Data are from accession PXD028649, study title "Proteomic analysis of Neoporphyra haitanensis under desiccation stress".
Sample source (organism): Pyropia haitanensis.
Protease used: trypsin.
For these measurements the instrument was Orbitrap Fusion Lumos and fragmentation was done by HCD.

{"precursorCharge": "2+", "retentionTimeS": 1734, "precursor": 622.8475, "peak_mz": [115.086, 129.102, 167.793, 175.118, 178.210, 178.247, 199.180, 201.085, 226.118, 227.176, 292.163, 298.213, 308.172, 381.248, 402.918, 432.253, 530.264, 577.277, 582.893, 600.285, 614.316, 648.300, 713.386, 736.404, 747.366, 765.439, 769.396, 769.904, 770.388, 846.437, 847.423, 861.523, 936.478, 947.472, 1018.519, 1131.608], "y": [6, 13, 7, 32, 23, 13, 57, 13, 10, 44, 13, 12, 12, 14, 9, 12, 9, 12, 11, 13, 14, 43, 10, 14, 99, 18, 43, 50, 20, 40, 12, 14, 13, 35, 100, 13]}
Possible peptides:
- ILATVVAESADR (99%)
Elemental formula: C53H93N15O19 | Calculated mass: 1243.6772 Da | Share of listed intensity explained: 56% | Bond coverage: 7 of 11 | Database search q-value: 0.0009 | From protein: Uncharacterized protein (I4F81_010619, A0ACC3CD76) | Location: 105-116 | Observed mass: 1243.680 Da | Order not fixed by the main ion series: A7-D11
Identified fragments:
175.118: y1 +R
648.300: y6
747.366: y7 +V
846.437: y8 +V
947.472: y9 +T
1018.519: y10 +A
1131.608: y11 +L
227.176: b2 +IL
298.213: b3 +A
381.248: b4-H2O
199.180: a2